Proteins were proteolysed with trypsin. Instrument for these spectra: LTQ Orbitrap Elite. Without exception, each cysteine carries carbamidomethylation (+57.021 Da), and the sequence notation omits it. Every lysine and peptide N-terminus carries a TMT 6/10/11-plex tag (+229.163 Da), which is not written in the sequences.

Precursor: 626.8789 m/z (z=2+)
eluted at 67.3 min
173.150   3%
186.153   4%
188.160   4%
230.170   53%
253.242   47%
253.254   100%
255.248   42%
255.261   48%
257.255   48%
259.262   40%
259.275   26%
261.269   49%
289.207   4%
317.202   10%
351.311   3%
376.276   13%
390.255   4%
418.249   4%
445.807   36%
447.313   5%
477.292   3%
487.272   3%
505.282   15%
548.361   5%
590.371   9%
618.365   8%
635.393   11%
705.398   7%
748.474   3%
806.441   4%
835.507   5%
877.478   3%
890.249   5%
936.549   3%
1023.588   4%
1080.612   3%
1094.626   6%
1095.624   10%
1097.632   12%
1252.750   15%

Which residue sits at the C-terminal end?
Lysine, symbol K.

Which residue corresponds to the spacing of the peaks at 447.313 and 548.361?
Delta = 101.048; match: threonine (T) (residue mass 101.048).

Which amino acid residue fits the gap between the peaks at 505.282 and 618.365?
A gap of 113.083 fits leucine or isoleucine (L/I), residue mass 113.084.

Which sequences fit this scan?
STSISTAK
How sure: very strong

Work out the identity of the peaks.
376.276 → y1
447.313 → y2
548.361 → y3
635.393 → y4
748.474 → y5
835.507 → y6
936.549 → y7
317.202 → b1
418.249 → b2
505.282 → b3
618.365 → b4
705.398 → b5
806.441 → b6
877.478 → b7
487.272 → b3-H2O
289.207 → a1
390.255 → a2
477.292 → a3
590.371 → a4
1252.750 → precursor
230.170 → tag ion

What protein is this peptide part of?
DNA polymerase epsilon catalytic subunit (MGAL_10B036067, A0A8B6F1H2), residues 1042 to 1049.

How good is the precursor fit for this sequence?
Calculated m/z: 626.8793; error: -0.6 ppm.